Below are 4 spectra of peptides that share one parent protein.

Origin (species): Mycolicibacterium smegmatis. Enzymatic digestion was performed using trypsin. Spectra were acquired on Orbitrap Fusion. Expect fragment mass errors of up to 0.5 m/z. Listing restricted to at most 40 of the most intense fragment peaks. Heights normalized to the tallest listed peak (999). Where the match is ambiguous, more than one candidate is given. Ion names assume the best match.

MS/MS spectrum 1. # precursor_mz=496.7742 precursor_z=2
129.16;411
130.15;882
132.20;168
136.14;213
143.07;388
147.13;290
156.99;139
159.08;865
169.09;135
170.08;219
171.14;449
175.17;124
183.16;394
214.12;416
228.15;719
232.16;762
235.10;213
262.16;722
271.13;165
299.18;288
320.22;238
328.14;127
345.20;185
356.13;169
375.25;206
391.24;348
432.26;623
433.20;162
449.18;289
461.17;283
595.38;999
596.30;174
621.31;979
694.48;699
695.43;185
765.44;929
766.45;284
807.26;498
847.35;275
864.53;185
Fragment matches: 147.13 is y1 +K; 262.16 is y2 +D; 375.25 is y3 +I; 432.26 is y4 +G; 595.38 is y5 +Y; 694.48 is y6 +V; 765.44 is y7 +A; 864.53 is y8 +V; 228.15 is b3 +GAV; 299.18 is b4 +A; 130.15 is y1-17; 271.13 is a4; 129.16 is b2 or y1-18; 136.14 is immonium Y; 433.20 is y4 iso1; 596.30 is y5 iso1; 695.43 is y6 iso1; 766.45 is y7 iso1
Leading candidate: GAVAVYGIDK, 0.99

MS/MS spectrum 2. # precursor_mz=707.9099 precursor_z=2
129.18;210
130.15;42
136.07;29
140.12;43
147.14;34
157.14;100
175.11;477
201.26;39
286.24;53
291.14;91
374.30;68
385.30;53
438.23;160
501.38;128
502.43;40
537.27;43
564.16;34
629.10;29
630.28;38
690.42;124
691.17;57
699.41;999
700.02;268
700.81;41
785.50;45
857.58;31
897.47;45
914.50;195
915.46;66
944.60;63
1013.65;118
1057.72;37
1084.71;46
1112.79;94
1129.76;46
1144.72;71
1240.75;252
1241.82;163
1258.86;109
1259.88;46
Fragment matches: 175.11 is y1 +R; 501.38 is y4 +VVK; 857.58 is y8; 944.60 is y9 +S; 1057.72 is y10 +L; 1144.72 is y11 +S; 1258.86 is y12 +N; 785.50 is b8; 914.50 is b9 +E; 1013.65 is b10 +V; 1112.79 is b11 +V; 1240.75 is b12 +K; 157.14 is y1-18; 286.24 is y2-17; 385.30 is y3-17; 897.47 is b9-17; 129.18 is a1; 1084.71 is a11; 502.43 is y4 iso1; 915.46 is b9 iso1; 1241.82 is b12 iso1; 1259.88 is y12 iso1
Leading candidate: RNSLSGAVEVVKR, 0.99

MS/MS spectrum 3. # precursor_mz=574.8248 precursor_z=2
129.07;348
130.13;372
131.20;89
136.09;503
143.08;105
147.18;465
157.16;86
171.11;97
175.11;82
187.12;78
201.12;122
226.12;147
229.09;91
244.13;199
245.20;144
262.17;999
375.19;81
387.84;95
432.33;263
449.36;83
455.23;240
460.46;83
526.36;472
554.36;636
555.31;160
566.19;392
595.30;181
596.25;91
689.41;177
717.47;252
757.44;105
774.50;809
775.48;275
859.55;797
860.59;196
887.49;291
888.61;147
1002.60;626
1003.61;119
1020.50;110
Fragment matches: 147.18 is y1 +K; 262.17 is y2 +D; 375.19 is y3 +I; 432.33 is y4 +G; 595.30 is y5 +Y; 455.23 is b5; 554.36 is b6 +V; 717.47 is b7 +Y; 774.50 is b8 +G; 387.84 is b8^2; 887.49 is b9 +I; 1002.60 is b10 +D; 130.13 is y1-17; 244.13 is y2-18; 757.44 is b8-17; 129.07 is a1; 689.41 is a7; 566.19 is parent-18^2; 136.09 is immonium Y; 555.31 is b6 iso1; 596.25 is y5 iso1; 775.48 is b8 iso1; 888.61 is b9 iso1; 1003.61 is b10 iso1
Leading candidate: RGAVAVYGIDK, 0.99

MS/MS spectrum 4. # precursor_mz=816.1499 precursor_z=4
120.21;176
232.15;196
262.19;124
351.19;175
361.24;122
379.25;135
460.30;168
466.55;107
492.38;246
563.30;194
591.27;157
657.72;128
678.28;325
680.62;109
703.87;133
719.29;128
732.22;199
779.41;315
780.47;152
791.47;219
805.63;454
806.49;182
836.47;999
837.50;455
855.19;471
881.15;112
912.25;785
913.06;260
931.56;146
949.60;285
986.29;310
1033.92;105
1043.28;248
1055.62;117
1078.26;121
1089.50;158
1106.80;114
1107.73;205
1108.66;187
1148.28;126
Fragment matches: 232.15 is y2 +GR; 361.24 is y3 +E; 460.30 is y4 +V; 591.27 is y5 +M; 678.28 is y6 +S; 779.41 is y7 +T; 836.47 is y8 +G; 949.60 is y9 +L; 1107.73 is y11 +GT; 379.25 is b4; 492.38 is b5 +L; 563.30 is b6 +A; 805.63 is b16^2; 855.19 is b17^2 +V; 912.25 is b18^2 +N; 657.72 is b19^3 +F; 1078.26 is b21^2 +NA; 719.29 is b21^3; 1106.80 is b22^2 +G; 931.56 is y9-18; 1089.50 is y11-18; 1148.28 is b23-18^2; 732.22 is b15^2 or b22-18^3; 120.21 is immonium F; 780.47 is y7 iso1; 837.50 is y8 iso1
Leading candidate: LGAHLASGTTVMHEGFVNFNAGTLGTSMVEGR, 0.99

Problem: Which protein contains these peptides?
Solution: 2,3,4,5-tetrahydropyridine-2,6-dicarboxylate N-succinyltransferase (dapD, A0R2G5).

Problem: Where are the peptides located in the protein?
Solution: RGAVAVYGIDK (134-144), GAVAVYGIDK (135-144), LGAHLASGTTVMHEGFVNFNAGTLGTSMVEGR (167-198), RNSLSGAVEVVKR (288-300).

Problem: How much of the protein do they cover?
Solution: The sequence coverage is 56 of 314 residues, equal to 18%.